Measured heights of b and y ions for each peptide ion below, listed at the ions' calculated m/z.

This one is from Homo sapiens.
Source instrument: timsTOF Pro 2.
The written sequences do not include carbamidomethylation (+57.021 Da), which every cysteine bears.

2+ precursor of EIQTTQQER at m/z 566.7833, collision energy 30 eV
371.193 (41) (b3)
432.220 (100) (y3)
472.240 (54) (b4)
560.279 (97) (y4)
661.326 (48) (y5)
762.374 (92) (y6)
890.433 (21) (y7)

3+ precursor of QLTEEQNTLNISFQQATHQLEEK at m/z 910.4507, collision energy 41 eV
242.150 (38) (b2)
343.198 (100) (b3)
405.198 (84) (y3)
472.240 (16) (b4)
518.282 (75) (y4)
542.275 (79) (y9²⁺)
601.283 (97) (b5)
606.304 (73) (y10²⁺)
646.341 (59) (y5)
723.355 (49) (y12²⁺)
729.341 (51) (b6)
779.897 (67) (y13²⁺)
783.400 (17) (y6)
836.918 (17) (y14²⁺)
843.384 (16) (b7)
893.460 (76) (y15²⁺)
943.984 (100) (y16²⁺)
955.484 (36) (y8)
1001.005 (59) (y17²⁺)
1057.516 (35) (b9)
1065.035 (60) (y18²⁺)
1083.543 (36) (y9)
1106.535 (36) (b19²⁺)
1129.556 (86) (y19²⁺)
1244.601 (62) (y21²⁺)

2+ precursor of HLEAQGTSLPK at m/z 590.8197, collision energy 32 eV
244.166 (100) (y2)
251.150 (80) (b2)
357.250 (19) (y3)
380.193 (36) (b3)
444.282 (42) (y4)
451.230 (9) (b4)
579.289 (77) (b5)
602.351 (51) (y6)
636.310 (9) (b6)
730.409 (34) (y7)
737.358 (52) (b7)
801.446 (20) (y8)
824.390 (91) (b8)
930.489 (53) (y9)
937.474 (62) (b9)
1043.573 (39) (y10)

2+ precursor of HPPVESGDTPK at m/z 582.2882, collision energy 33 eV
235.119 (51) (b2)
244.166 (100) (y2)
345.213 (20) (y3)
560.283 (53) (b5)
604.294 (49) (y6)
647.315 (24) (b6)
733.336 (47) (y7)
819.363 (20) (b8)
920.411 (90) (b9)
929.457 (80) (y9)
1026.510 (82) (y10)

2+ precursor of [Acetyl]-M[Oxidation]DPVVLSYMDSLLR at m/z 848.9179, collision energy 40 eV
305.080 (57) (b2)
402.133 (62) (b3)
488.319 (11) (y4)
501.201 (100) (b4)
600.270 (23) (b5)
603.346 (27) (y5)
713.354 (33) (b6)
734.387 (41) (y6)
897.450 (30) (y7)
984.482 (58) (y8)
1097.566 (25) (y9)
1196.634 (10) (y10)

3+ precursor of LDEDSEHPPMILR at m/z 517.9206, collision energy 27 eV
229.118 (25) (b2)
288.203 (16) (y2)
363.720 (49) (y6²⁺)
401.287 (24) (y3)
432.250 (42) (y7²⁺)
496.771 (40) (y8²⁺)
532.328 (37) (y4)
540.287 (39) (y9²⁺)
597.800 (38) (y10²⁺)
629.380 (29) (y5)
632.779 (31) (b11²⁺)
662.322 (78) (y11²⁺)
719.835 (99) (y12²⁺)
726.433 (100) (y6)
826.321 (24) (b7)
863.492 (17) (y7)
1194.594 (16) (y10)

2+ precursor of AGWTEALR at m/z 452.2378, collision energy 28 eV
288.203 (9) (y2)
315.145 (9) (b3)
359.240 (31) (y3)
416.193 (7) (b4)
488.283 (53) (y4)
545.235 (7) (b5)
589.330 (100) (y5)
775.410 (17) (y6)
832.431 (25) (y7)